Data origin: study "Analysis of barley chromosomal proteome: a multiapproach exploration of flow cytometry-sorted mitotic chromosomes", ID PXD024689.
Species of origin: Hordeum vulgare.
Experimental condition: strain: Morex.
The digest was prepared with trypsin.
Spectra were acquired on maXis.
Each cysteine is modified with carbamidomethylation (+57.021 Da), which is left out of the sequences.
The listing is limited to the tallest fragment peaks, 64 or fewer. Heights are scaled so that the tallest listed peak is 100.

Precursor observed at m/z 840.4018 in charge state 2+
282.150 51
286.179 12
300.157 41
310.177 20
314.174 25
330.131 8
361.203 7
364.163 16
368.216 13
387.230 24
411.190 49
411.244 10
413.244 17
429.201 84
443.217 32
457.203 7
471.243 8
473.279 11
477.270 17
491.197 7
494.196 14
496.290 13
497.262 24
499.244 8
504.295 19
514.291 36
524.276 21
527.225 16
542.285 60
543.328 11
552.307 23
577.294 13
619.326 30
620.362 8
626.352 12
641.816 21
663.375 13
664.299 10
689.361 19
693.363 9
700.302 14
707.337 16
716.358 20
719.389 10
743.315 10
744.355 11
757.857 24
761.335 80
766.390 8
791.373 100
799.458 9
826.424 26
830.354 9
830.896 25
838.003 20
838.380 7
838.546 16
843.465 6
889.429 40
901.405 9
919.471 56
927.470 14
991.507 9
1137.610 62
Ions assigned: 364.16 int(PHE) | 504.30 b(4) | 527.23 y(4) | 577.29 b(10)^2 | 619.33 b(5) | 641.82 b(11)^2 | 707.34 b(12)^2 | 743.32 y(6)-18 | 757.86 b(13)^2 | 761.34 y(6) | 791.37 b(7) | 889.43 y(7) | 919.47 b(8)
Hits: {"FSLRDGDKPHEMTF": "99%"}
Mods: none | Molecular formula: C74H110N20O23S | Calculated monoisotopic mass: 1678.7773 Da | Precursor mass error: +7.0 ppm | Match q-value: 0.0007 | Observed mass: 1678.789 Da | Order taken from the database: F1-R4, G6-D7, P9-H10